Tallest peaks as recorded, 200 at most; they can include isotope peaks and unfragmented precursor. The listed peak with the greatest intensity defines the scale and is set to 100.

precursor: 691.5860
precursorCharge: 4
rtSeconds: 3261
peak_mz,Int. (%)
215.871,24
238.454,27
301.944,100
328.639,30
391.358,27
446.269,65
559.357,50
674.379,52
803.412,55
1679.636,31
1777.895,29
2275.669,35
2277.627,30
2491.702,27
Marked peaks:
- 446.269: y_4+
- 559.357: y_5+
- 674.379: y_6+
- 803.412: y_7+
Putative IDs: {"ALHDHNVQAYVFTDYWEDIGTIR": "tentative, 60%"}

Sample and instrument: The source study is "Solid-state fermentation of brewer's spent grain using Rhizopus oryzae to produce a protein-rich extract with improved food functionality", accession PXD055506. Species listed for the study: Hordeum vulgare and Rhizopus arrhizus. Experimental condition: treatment: solid-state fermentation with Rhizopus oryzae. The peptides result from digestion with trypsin. Instrument = Q Exactive HF; fragmentation = HCD.